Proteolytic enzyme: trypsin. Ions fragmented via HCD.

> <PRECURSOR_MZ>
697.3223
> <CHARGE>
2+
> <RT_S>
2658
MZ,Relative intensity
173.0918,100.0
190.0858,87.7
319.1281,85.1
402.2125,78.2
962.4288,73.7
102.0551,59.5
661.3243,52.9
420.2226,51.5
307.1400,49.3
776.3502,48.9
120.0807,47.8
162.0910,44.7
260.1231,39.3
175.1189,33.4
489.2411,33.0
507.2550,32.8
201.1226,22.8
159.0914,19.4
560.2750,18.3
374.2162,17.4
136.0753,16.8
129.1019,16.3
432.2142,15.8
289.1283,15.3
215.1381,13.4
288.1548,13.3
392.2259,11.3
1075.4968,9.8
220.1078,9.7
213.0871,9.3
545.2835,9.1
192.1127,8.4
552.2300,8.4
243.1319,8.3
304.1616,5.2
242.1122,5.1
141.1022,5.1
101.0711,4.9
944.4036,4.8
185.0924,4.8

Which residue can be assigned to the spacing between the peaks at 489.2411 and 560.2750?
Difference 71.0339, in line with alanine (A) (residue mass 71.0371).

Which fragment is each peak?
| m/z | ion |
|---|---|
| 101.07 | immonium Q |
| 102.06 | immonium E |
| 120.08 | immonium F |
| 159.09 | immonium W |
| 162.09 | a1 |
| 173.09 | int. TA |
| 175.12 | y1 |
| 190.09 | b1 |
| 215.14 | int. EI-CO |
| 243.13 | int. EI |
| 304.16 | y2 |
| 319.13 | b2 |
| 432.21 | b3 |
| 489.24 | y4 |
| 560.28 | y5 |
| 661.32 | y6 |
| 776.35 | y7 |
| 944.40 | b8-H2O |
| 962.43 | b8 |

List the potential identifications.
(+42.01)-FEIWDTAGQER
Estimated probability: 0.99

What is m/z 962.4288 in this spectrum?
The peak at m/z 962.4288 is assigned to b8, which represents the first 8 residues (FEIWDTAG), charge 1+.

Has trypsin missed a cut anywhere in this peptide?
No.

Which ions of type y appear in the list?
y1, y2, y4, y5, y6 and y7.

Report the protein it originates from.
Ras-related protein Rab-5A (RAB5A, P20339), residues 71 to 81 (not unique: other genes encoding it, 2).